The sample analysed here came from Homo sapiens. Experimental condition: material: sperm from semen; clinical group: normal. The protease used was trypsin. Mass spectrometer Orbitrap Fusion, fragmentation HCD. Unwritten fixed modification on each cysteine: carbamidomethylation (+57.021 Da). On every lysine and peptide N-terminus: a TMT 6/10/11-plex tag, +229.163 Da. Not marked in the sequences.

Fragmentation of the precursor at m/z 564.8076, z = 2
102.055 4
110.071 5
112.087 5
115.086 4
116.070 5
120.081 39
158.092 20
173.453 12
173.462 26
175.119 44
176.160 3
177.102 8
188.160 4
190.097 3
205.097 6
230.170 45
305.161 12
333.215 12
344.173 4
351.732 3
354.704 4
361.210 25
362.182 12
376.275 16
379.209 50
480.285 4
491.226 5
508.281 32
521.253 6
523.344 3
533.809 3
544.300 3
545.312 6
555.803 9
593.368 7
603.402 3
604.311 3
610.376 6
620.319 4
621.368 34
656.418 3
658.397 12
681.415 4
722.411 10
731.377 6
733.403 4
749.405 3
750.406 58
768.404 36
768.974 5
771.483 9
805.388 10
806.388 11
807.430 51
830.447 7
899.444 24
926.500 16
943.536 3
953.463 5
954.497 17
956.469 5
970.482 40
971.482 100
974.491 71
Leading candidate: MFLEGFR, probability 98%
PTMs: only the fixed ones; Chemical formula: C50[13C]4H82N11[15N]O12S; Calculated mass: 1127.6000 Da; Matched intensity: 56%; Backbone bonds with an ion: 6 of 6; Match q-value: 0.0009; Source protein: Brefeldin A-inhibited guanine nucleotide-exchange protein 1 (ARFGEF1, Q9Y6D6); Residues: 783-789; Observed mass: 1127.601 Da; Order taken from the database: none
Labelled peaks:
m/z 102.055: immonium E
m/z 112.087: immonium R-NH3
m/z 120.081: immonium F
m/z 158.092: y1-NH3
m/z 175.119: y1
m/z 177.102: int GF-CO
m/z 205.097: int GF
m/z 230.170: tag ion
m/z 305.161: y2-NH3
m/z 333.215: a1
m/z 361.210: b1
m/z 362.182: y3-NH3
m/z 379.209: y3
m/z 480.285: a2
m/z 491.226: y4-NH3
m/z 508.281: b2
m/z 555.803: precursor-H2O 2+
m/z 593.368: a3
m/z 604.311: y5-NH3
m/z 621.368: b3
m/z 722.411: a4
m/z 750.406: b4
m/z 768.404: y6
m/z 807.430: b5
m/z 926.500: a6
m/z 954.497: b6